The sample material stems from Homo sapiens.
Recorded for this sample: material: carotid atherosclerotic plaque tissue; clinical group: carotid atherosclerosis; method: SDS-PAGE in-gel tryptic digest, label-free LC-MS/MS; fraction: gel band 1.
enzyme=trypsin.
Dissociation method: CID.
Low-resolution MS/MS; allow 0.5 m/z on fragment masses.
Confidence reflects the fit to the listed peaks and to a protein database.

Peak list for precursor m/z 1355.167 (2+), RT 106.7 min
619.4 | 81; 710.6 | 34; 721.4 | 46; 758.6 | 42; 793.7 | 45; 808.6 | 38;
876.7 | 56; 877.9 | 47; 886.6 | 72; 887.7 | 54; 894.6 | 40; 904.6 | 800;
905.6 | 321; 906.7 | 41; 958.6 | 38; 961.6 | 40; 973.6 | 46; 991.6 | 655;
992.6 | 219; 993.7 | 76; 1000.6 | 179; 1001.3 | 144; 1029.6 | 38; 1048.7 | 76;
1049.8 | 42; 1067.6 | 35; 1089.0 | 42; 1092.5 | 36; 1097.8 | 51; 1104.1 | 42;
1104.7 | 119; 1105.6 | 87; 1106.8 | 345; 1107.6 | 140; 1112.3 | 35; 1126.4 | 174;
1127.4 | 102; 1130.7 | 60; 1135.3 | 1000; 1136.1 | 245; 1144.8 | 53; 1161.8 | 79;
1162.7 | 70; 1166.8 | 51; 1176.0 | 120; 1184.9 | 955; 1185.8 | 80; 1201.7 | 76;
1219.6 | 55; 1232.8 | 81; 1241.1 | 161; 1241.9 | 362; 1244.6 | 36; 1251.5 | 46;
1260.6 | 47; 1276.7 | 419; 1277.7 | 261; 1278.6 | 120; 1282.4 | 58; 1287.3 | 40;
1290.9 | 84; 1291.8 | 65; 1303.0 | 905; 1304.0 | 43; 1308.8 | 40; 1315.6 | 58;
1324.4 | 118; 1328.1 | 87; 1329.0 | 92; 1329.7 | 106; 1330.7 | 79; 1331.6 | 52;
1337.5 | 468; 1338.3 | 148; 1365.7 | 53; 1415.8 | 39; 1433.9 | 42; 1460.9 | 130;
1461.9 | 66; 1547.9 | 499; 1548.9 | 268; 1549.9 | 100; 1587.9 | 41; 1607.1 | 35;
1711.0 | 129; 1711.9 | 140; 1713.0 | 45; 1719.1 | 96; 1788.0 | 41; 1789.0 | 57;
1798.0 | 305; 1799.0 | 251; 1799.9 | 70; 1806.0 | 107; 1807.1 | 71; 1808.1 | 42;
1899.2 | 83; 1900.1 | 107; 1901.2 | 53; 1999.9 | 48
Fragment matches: 619.4 is y5, 904.6 is y8, 991.6 is y9, 1104.7 is y10, 1276.7 is y11, 1460.9 is y13, 1547.9 is y14, 1711.0 is y15, 1798.0 is y16, 1000.6 is y18++, 1106.8 is y20++, 1135.3 is y21++, 1184.9 is y22++, 1241.1 is y23++, 1290.9 is y24++, 710.6 is b7, 1433.9 is b14, 1719.1 is b16, 1806.0 is b17, 886.6 is y8-H2O, 973.6 is y9-H2O, 1329.7 is y12-H2O, 793.7 is b8-H2O, 894.6 is b9-H2O, 1415.8 is b14-H2O, 1587.9 is b15-H2O, 1788.0 is b17-H2O, 905.6 is y8 isotope, 992.6 is y9 isotope, 1105.6 is y10 isotope, 1277.7 is y11 isotope, 1461.9 is y13 isotope, 1548.9 is y14 isotope, 1711.9 is y15 isotope, 1799.0 is y16 isotope, 1807.1 is b17 isotope
Best hit: EVIVGPDTTSYSLAD(+57.02)LSPSTHYTAK
Reliability: moderate, 70%
Neutral mass: 2708.319 Da